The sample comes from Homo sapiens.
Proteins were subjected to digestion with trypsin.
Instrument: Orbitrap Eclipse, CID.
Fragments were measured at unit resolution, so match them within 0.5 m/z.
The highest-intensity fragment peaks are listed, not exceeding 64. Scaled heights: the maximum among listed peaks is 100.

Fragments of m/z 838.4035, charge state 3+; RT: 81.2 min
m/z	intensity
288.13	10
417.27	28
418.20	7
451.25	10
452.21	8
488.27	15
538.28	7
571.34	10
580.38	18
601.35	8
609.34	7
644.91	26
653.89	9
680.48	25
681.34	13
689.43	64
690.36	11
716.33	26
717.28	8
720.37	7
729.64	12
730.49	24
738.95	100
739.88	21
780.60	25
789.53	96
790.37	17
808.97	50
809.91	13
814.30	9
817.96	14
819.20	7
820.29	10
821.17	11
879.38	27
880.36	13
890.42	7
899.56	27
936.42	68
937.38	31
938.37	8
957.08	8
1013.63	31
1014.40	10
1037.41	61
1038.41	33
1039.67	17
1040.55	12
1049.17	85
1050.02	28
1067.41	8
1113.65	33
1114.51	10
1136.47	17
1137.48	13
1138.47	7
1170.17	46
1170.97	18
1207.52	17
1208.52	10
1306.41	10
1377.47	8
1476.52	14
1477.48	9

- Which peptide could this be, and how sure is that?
  [TMTpro]-FC[Carbamidomethyl]DSSGNSFAVTGYDLAEIR
How sure: 99%
Close rivals: none close

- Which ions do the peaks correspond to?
  288.13 [y2] | 417.27 [y3] | 418.20 [y3+i] | 451.25 [b5²⁺] | 488.27 [y4] | 580.38 [b8²⁺] | 601.35 [y5] | 653.89 [b9²⁺] | 680.48 [b10-H2O²⁺] | 689.43 [b10²⁺] | 716.33 [y6] | 717.28 [y6+i] | 738.95 [b11²⁺] | 789.53 [b12²⁺] | 808.97 [b13-H2O²⁺] | 814.30 [b4] | 817.96 [b13²⁺] | 879.38 [y7] | 880.36 [y7+i] | 890.42 [b14-H2O²⁺] | 899.56 [b14²⁺] | 936.42 [y8] | 937.38 [y8+i] | 957.08 [b15²⁺] | 1013.63 [b16²⁺] | 1037.41 [y9] | 1038.41 [y9+i] | 1049.17 [b17²⁺] | 1113.65 [b18²⁺] | 1136.47 [y10] | 1137.48 [y10+i] | 1170.17 [b19²⁺] | 1207.52 [y11] | 1208.52 [y11+i] | 1306.41 [b9] | 1377.47 [b10] | 1476.52 [b11] | 1477.48 [b11+i]

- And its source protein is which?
  WD repeat-containing protein 54 (WDR54, Q9H977), residues 310 to 329.

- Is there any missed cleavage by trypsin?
  None.

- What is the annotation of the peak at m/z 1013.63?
  Assignment for m/z 1013.63: b16²⁺, i.e. the first 16 residues (FCDSSGNSFAVTGYDL), charge 2+.